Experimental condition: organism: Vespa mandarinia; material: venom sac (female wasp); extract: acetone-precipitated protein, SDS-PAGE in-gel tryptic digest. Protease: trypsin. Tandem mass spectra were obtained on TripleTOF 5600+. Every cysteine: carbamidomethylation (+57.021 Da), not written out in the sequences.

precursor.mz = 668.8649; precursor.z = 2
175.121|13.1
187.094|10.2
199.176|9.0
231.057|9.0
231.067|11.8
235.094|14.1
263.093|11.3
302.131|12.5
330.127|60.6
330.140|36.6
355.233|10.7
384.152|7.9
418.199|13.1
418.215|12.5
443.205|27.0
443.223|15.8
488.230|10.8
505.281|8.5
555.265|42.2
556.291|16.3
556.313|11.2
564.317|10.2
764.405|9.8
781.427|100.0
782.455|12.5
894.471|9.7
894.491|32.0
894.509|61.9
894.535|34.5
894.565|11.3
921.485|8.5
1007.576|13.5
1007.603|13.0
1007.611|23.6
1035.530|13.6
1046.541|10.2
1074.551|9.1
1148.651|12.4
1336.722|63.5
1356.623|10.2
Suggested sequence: DDVIIILHQDR
P(correct): 50%
Other contenders: DDVILLLHQDR (50%)
These differ only by I and L, which have the same mass.
Annotated peaks under the best match: y1 at 175.121, y3 at 418.199, y4 at 555.265, y6 at 781.427, y7 at 894.509, y8 at 1007.603, b2 at 231.057, b3 at 330.127, b4 at 443.205, b5 at 556.291, b7 at 782.455, y6-NH3 at 764.405, a3 at 302.131